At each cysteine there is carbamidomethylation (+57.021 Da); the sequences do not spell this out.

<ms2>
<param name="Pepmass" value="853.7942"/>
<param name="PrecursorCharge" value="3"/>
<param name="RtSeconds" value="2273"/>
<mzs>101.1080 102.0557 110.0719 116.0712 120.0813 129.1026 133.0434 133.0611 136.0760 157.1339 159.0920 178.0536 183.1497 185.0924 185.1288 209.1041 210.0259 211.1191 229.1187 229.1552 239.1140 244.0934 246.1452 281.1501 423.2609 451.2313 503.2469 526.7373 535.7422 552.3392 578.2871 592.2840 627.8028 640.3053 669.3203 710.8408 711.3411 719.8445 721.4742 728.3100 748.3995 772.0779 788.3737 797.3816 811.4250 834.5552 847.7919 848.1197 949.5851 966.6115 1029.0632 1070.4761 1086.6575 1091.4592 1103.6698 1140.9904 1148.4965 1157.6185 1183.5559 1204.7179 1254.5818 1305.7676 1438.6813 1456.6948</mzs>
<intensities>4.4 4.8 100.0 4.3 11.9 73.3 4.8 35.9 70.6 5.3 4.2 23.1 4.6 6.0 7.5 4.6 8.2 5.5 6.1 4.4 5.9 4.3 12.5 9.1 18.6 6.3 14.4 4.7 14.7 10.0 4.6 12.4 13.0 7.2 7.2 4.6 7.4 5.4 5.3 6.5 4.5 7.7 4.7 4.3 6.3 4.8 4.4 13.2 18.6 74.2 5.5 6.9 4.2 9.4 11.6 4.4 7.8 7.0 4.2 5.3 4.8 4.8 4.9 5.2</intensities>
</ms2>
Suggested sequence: KSATDHAETELATTHPIRLGLALN (fairly confident)
Elemental formula: C110H183N33O37
Monoisotopic mass: 2558.3453 Da
Explained intensity: 59%
Bond coverage: 11 of 23
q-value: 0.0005
Peptide ends: one end was not made by the enzyme
Peak labels:
101.1080	a1
102.0557	imm(E)
110.0719	imm(H)
133.0611	y1
157.1339	internal LA-CO
185.1288	internal LA
209.1041	internal HA
211.1191	internal TH-CO
229.1187	y2-NH3
239.1140	internal TH
246.1452	y2
503.2469	b5
526.7373	b10-H2O++
535.7422	b10++
552.3392	y10++
592.2840	b11++
627.8028	b12++
640.3053	b6
669.3203	b13-H2O++
711.3411	b7
719.8445	b14-H2O++
788.3737	b15-H2O++
797.3816	b15++
847.7919	parent-H2O+++
848.1197	parent-NH3+++
949.5851	y9-NH3
966.6115	y9
1029.0632	y19++
1070.4761	b10
1103.6698	y10
1157.6185	b22++
1183.5559	b11
1204.7179	y11
1305.7676	y12
1438.6813	b14-H2O
1456.6948	b14

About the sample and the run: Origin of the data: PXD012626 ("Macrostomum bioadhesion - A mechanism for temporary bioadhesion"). The sample originates from Macrostomum lignano. Recorded for this sample: strain: DV1; material: tail tissue; extract: deglycosylated. The sample was digested using Lys-N. The instrument was Q Exactive, and the fragmentation method was HCD.